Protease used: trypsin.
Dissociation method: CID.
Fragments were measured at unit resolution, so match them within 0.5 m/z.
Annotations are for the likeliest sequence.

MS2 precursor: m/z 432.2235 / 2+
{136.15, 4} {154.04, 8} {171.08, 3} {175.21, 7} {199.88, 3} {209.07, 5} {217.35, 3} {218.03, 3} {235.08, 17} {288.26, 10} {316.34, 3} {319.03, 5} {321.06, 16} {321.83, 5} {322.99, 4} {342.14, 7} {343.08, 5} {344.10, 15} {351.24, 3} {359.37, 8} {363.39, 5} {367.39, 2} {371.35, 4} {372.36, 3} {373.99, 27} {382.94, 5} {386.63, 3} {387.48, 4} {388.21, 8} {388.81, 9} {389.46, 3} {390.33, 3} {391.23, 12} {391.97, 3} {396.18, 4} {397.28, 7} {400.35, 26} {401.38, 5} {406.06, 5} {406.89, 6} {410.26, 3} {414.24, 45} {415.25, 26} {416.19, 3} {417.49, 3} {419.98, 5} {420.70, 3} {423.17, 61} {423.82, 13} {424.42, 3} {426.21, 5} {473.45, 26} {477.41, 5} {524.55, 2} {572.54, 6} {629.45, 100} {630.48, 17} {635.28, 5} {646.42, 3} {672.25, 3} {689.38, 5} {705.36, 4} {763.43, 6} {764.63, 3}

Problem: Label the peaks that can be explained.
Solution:
- 175.21: y1
- 235.08: b2
- 288.26: y2
- 359.37: y3
- 388.81: y7^2
- 391.23: b4
- 423.17: precursor-H2O^2
- 473.45: y4
- 629.45: y6
- 630.48: y6 M+1
- 689.38: b7

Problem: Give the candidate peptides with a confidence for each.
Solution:
#1 SM(ox)GVNAIR - 99%

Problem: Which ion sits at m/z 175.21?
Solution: m/z 175.21 is identified as y1, representing the last residue (R), charge 1+.

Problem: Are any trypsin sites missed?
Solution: None were missed.

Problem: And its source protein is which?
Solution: Beta-galactosidase (SAMN02745229_03263, A0A1M6C3T4, Butyrivibrio fibrisolvens), residues 313 to 320.